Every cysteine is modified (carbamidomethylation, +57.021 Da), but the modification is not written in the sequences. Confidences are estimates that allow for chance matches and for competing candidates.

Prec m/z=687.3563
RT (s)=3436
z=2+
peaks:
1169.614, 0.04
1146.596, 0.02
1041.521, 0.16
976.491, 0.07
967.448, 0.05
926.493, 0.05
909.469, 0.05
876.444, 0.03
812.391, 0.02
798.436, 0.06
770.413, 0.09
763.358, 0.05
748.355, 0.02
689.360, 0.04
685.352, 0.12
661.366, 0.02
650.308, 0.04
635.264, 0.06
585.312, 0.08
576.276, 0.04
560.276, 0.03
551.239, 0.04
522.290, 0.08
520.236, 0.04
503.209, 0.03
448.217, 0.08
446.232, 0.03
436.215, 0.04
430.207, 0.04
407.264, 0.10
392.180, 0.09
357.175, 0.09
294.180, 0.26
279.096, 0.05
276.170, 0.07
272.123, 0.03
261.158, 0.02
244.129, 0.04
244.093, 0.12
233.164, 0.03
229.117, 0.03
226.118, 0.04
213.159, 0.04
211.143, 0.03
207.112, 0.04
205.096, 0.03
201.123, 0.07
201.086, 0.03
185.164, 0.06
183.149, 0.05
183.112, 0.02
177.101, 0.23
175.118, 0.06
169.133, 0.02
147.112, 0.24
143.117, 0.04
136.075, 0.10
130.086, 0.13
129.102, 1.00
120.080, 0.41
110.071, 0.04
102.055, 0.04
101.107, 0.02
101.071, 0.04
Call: GFKDQIYDIFK (very high, 99%)
Modified residues: none; Chemical formula: C66H96N14O18; Mass error: -3.4 ppm; Intensity explained: 79%; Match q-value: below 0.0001; Source protein: RNA helicase (PTTT1_LOCUS44432, A0A8J9X627); Residues: 110-120; Protein's organism: Phaeodactylum tricornutum
Annotated peaks:
imm(Q): 101.071
imm(K): 101.107
imm(F): 120.080
y1-H2O: 129.102
y1-NH3: 130.086
imm(Y): 136.075
y1: 147.112
a2: 177.101
internal-DI-CO: 201.123
b2: 205.096
internal-DI: 229.117
internal-IF-CO: 233.164
internal-DQ: 244.093
internal-KD: 244.129
internal-IF: 261.158
y2-H2O: 276.170
internal-YD: 279.096
y2: 294.180
internal-DQI: 357.175
internal-IYD: 392.180
y3: 407.264
b4-H2O: 430.207
b4: 448.217
internal-DQIY: 520.236
y4: 522.290
b5: 576.276
y9++: 585.312
a6: 661.366
y5: 685.352
b6: 689.360
y6: 798.436
y7-NH3: 909.469
y7: 926.493
b8: 967.448
y8: 1041.521
y9: 1169.614

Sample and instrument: Organism: Phaeodactylum tricornutum. Experimental condition: material: cells. Cleavage enzyme: trypsin. Instrument: Q Exactive Plus.